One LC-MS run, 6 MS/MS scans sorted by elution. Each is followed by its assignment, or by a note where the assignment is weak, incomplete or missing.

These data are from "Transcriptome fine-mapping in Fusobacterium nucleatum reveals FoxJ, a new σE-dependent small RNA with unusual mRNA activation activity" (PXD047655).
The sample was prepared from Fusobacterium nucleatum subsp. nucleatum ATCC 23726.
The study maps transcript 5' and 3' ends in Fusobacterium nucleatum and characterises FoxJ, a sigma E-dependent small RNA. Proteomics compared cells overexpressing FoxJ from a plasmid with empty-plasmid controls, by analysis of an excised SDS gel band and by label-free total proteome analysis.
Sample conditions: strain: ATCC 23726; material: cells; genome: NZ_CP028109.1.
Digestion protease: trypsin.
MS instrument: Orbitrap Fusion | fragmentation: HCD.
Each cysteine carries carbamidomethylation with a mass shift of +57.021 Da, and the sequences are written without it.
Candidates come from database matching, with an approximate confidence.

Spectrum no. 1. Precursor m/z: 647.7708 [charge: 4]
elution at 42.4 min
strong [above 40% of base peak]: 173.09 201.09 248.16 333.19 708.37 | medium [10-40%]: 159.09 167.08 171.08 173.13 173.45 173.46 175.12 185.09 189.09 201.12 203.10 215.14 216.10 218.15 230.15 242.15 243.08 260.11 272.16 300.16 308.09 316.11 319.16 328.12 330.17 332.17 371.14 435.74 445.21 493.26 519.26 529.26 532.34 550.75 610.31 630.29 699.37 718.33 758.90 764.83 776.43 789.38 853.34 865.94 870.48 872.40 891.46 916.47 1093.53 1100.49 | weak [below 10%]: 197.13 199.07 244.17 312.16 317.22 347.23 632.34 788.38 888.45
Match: unknown
Neutral mass: 2587.054 Da

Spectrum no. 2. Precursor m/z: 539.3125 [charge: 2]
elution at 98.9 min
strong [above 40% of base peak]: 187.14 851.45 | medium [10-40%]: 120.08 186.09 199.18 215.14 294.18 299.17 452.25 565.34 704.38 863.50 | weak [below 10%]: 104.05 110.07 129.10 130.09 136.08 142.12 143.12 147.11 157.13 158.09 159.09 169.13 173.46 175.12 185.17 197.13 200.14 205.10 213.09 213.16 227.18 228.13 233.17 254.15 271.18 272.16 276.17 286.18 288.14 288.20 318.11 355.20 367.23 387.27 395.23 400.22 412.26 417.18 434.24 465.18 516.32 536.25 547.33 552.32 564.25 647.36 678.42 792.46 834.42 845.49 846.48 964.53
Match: IIFGMEVIR
Certainty: fairly high, 95%
Molecular formula: C50H84N12O12S; Mass error: +4.8 ppm; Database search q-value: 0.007; Protein match: ABC transporter, ATP-binding protein (rbsA, D5RDK3); Protein's organism: Fusobacterium nucleatum; Neutral mass: 1076.610 Da
Peak identities: 175.12 (y1) | 288.20 (y2) | 387.27 (y3) | 516.32 (y4) | 647.36 (y5) | 704.38 (y6) | 851.45 (y7) | 964.53 (y8) | 227.18 (b2) | 158.09 (y1-NH3) | 271.18 (y2-NH3) | 834.42 (y7-NH3) | 199.18 (a2) | 318.11 (int GME) | 417.18 (int GMEV) | 465.18 (int FGME) | 104.05 (imm. M) | 120.08 (imm. F)
Apparently also in the isolation window: TLANIIGTFK/2 at m/z 539.32, with 147.11 (y1) | 215.14 (b2) | 286.18 (b3) | 294.18 (y2) | 395.23 (y3) | 400.22 (b4) | 452.25 (y4) | 565.34 (y5) | 678.42 (y6) | 792.46 (y7) | 863.50 (y8)

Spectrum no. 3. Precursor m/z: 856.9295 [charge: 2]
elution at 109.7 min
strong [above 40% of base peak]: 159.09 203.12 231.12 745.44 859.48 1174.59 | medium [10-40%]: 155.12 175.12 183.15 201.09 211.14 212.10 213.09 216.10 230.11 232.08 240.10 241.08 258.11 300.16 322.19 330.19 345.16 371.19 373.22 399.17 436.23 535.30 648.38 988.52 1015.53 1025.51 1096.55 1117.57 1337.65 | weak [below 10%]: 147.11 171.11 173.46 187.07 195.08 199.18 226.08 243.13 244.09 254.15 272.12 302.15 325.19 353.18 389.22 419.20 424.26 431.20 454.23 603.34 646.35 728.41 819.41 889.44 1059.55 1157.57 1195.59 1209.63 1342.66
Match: QEIFSDNYIEDLVK
Certainty: medium, 65%
Neutral mass: 1711.844 Da
Peak identities: 147.11 (y1) | 603.34 (y5) | 1195.59 (y10) | 1342.66 (y11) | 258.11 (b2) | 371.19 (b3) | 240.10 (b2-H2O) | 241.08 (b2-NH3) | 353.18 (b3-H2O) | 230.11 (a2)

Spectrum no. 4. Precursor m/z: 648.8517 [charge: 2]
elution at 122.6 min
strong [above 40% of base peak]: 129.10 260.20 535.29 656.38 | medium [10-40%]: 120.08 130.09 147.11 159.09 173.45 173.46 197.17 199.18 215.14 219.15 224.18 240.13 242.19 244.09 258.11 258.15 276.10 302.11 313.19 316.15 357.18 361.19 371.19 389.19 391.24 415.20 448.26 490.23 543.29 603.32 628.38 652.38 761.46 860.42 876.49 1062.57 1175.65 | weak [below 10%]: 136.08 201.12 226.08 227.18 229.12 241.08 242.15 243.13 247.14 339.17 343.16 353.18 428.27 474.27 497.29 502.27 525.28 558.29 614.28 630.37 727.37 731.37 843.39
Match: not identified
Neutral mass: 1295.689 Da

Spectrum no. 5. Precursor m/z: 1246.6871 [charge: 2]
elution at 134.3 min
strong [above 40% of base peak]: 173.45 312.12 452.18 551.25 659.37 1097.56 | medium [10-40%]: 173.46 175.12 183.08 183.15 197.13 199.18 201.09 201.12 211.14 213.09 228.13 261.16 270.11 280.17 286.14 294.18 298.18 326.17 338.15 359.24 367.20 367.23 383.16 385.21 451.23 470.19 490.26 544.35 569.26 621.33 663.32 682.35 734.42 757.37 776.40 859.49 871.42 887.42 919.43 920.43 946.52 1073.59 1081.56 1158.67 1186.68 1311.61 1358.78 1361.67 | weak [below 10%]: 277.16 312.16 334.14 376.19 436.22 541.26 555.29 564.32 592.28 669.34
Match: not identified
Neutral mass: 2491.360 Da

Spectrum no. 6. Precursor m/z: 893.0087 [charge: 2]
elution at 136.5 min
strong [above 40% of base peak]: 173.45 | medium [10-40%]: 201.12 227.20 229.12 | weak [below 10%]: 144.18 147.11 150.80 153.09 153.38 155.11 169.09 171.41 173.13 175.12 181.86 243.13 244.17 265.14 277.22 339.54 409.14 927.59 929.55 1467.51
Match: not identified
Neutral mass: 1784.003 Da